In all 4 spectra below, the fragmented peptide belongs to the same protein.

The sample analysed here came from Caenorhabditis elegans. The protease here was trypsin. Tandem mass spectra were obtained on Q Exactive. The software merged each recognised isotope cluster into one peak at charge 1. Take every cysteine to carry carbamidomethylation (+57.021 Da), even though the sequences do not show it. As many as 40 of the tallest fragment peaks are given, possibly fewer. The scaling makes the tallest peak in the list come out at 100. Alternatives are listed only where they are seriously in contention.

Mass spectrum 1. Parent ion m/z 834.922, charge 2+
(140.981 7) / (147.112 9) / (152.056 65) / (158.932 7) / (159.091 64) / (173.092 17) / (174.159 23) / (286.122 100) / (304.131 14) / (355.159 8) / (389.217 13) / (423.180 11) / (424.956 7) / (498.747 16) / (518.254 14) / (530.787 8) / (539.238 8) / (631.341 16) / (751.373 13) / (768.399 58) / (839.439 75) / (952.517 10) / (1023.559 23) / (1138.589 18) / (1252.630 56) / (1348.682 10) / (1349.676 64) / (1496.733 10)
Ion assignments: 147.112 y1+ +K, 389.217 y3+ +NQ, 518.254 y4+ +E, 631.341 y5+ +L, 768.399 y6+ +H, 839.439 y7+ +A, 952.517 y8+ +I, 1023.559 y9+ +A, 1138.589 y10+ +D, 1252.630 y11+ +N, 1496.733 y13+ +ML, 173.092 b2+ +AT, 304.131 b3+ +M, 751.373 y6-NH3+, 1348.682 y12-NH3+, 286.122 b3-H2O+
Interpretation: ATMLNDAIAHLENQK (99%)

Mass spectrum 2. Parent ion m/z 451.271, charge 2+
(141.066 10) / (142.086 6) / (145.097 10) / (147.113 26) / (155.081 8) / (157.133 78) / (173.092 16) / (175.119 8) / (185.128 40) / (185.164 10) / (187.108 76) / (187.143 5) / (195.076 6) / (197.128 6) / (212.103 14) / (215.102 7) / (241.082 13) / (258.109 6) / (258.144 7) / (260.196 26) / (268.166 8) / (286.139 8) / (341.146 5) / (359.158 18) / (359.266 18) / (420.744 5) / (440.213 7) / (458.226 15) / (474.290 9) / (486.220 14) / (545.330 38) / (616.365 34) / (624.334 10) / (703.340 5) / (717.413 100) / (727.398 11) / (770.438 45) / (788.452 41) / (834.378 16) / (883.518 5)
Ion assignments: 147.113 y1+ +K, 260.196 y2+ +L, 359.266 y3+ +V, 474.290 y4+ +D, 545.330 y5+ +A, 616.365 y6+ +A, 717.413 y7+ +T, 788.452 y8+ +A, 185.128 b2+ +LA, 770.438 y8-H2O+, 268.166 b3-H2O+, 624.334 b7-H2O+, 157.133 a2+, 145.097 int(AT-CO), 155.081 int(AT-H2O), 173.092 int(AT), 187.108 int(DV-CO), 215.102 int(DV), 258.109 int(AAD), 286.139 int(ADV), 359.158 int(TAAD)
Interpretation: LATAADVLK (99%)

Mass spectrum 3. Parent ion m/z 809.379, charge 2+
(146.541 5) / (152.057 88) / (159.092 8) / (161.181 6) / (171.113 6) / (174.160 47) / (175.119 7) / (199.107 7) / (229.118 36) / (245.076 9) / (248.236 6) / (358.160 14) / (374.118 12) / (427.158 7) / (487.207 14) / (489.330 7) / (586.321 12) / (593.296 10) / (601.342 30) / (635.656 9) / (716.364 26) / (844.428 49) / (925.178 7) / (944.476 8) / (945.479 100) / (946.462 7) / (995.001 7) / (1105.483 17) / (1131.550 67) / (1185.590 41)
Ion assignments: 175.119 y1+ +R, 601.342 y5+, 716.364 y6+ +D, 844.428 y7+ +Q, 945.479 y8+ +T, 1131.550 y9+ +W, 229.118 b2+ +LD, 358.160 b3+ +E, 487.207 b4+ +E, 245.076 int(DE), 374.118 int(DEE), 159.092 imm. W
Interpretation: LDEEWTQDANQLR (99%)

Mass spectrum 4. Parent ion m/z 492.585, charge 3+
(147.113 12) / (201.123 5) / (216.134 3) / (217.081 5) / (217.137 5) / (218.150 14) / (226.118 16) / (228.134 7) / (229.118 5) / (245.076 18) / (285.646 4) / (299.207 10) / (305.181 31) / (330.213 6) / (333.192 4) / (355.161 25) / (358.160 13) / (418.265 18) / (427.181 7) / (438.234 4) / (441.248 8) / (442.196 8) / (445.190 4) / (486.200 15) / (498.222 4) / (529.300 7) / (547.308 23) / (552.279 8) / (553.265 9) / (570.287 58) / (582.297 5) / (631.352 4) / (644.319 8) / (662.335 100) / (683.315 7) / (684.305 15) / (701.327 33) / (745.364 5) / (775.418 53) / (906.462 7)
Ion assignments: 147.113 y1+ +K, 218.150 y2+ +A, 305.181 y3+ +S, 418.265 y4+ +L, 547.308 y5+ +E, 662.335 y6+ +D, 775.418 y7+ +I, 906.462 y8+ +M, 216.134 b2+ +KS, 441.248 b4+ +PQ, 570.287 b5+ +E, 285.646 b5++, 701.327 b6+ +M, 201.123 y2-NH3+, 529.300 y5-H2O+, 644.319 y6-H2O+, 552.279 b5-H2O+, 553.265 b5-NH3+, 683.315 b6-H2O+, 684.305 b6-NH3+, 217.081 int(DE-CO), 226.118 int(PQ), 229.118 int(ID), 245.076 int(DE), 355.161 int(PQE), 358.160 int(IDE), 442.196 int(SPQE), 445.190 int(DELS), 486.200 int(PQEM)
Interpretation: KSPQEMIDELSAK (99%)

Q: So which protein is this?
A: Nuclear anchorage protein 1 (anc-1, Q9N4M4).